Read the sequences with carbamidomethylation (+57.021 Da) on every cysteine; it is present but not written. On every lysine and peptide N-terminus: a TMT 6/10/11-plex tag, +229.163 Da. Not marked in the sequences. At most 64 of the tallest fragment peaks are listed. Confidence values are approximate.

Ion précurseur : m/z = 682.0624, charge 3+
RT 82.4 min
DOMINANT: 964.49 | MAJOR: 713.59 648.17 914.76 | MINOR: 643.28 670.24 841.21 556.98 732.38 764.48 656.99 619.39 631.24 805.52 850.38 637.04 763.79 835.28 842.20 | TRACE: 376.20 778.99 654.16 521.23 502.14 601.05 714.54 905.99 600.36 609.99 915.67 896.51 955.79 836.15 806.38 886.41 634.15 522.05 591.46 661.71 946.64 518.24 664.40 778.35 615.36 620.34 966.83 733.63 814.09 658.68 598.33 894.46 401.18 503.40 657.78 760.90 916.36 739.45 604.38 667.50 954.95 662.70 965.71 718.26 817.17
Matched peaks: 518.24 [y(5)], 521.23 [b(9)^2], 556.98 [b(10)^2], 619.39 [y(6)], 620.34 [y(6) 13C], 648.17 [b(12)-H2O^2], 656.99 [b(12)^2], 713.59 [b(13)^2], 732.38 [y(7)], 763.79 [b(14)^2], 805.52 [b(15)-H2O^2], 841.21 [b(16)-H2O^2], 850.38 [b(16)^2], 914.76 [b(17)^2], 964.49 [b(18)^2]
Likeliest peptide: TALLDAAGVASLLTTAEVV - tentative, 60%

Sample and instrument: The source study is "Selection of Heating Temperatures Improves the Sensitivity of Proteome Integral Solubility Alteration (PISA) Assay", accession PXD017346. Sample: Homo sapiens. Lysates reduced (TCEP), alkylated (iodoacetamide), SP3 on-bead Lys-C/trypsin digestion, TMT labelling, pooling, high-pH reversed-phase fractionation into 24 fractions; LC-MS/MS with FAIMS on Orbitrap Fusion. The sample: material: cell line lysate. Protease for the digest: trypsin. These are CID spectra acquired on Orbitrap Fusion. Fragment tolerance: 0.5 m/z.